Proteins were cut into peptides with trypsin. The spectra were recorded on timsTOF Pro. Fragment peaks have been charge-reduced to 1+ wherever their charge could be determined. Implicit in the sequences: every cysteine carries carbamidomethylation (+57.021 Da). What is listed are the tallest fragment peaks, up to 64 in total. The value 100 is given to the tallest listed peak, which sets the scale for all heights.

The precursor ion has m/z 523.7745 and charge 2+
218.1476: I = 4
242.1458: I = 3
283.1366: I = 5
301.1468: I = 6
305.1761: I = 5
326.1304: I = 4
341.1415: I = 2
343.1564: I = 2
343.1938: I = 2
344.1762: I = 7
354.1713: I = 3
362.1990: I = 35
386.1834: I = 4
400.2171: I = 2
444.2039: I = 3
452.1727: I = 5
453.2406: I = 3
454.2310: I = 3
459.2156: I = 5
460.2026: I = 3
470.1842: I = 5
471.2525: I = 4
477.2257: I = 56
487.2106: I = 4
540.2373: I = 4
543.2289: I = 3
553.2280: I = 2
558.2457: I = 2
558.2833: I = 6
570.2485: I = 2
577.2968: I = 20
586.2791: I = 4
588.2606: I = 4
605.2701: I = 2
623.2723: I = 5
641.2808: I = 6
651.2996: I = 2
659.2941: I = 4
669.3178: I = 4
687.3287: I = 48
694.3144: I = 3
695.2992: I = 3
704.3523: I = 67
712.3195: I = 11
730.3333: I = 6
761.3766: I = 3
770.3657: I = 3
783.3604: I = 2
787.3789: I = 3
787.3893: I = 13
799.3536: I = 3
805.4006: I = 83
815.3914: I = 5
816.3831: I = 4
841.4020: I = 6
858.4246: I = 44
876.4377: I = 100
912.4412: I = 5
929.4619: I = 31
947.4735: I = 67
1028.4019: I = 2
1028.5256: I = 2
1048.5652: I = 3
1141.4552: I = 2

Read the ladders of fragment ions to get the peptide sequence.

In neutral form, the 2+ precursor at m/z 523.7745 has a mass of 1045.534 Da.

y series, C-terminal end first, starting from the mass of water plus a proton (19.018):
y2 218.1476: +199.1298 = a gap that may be A + K (this step gives no order)
y3 305.1761: +87.0285 = S
y4 362.1990: +57.0229 = G
y5 477.2257: +115.0267 = D
y7 704.3523: +227.1266 = a gap that may be A + R, or L/I + N, or Q + V (this step gives no order)
y8 805.4006: +101.0483 = T
y9 876.4377: +71.0371 = A
y10 947.4735: +71.0358 = A
From the last y ion up to MH+: 99.07 = V

b ladder (N-terminus first), start = proton (1.007):
b ion 242.1458: +241.1385 = a gap that may be L/I + Q (this step gives no order)
b ion 343.1938: +101.0480 = T
b ion 471.2525: +128.0587 = Q

From b 471.2525, y 477.2257 and the neutral mass: 99.07 = V

So far the sequence reads VAATQVDGS<199.1298>, with masses in place of the unread parts.

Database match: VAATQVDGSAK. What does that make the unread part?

The gap of 199.1298 is AK, calculated 199.132.
Whole peptide: calculated 1045.540 Da, measured 1045.534.

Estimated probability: 0.99
Peak identities: 218.1476 [y2], 242.1458 [b3], 283.1366 [internal ATQ-18], 301.1468 [internal ATQ], 305.1761 [y3], 343.1564 [internal QVD], 343.1938 [b4], 362.1990 [y4], 400.2171 [internal ATQV], 444.2039 [internal TQVD], 453.2406 [b5-18], 454.2310 [b5-17], 459.2156 [y5-18], 460.2026 [y5-17], 471.2525 [b5], 477.2257 [y5], 558.2833 [y6-18], 687.3287 [y7-17], 704.3523 [y7], 787.3893 [y8-18], 805.4006 [y8], 858.4246 [y9-18], 876.4377 [y9], 929.4619 [y10-18], 947.4735 [y10]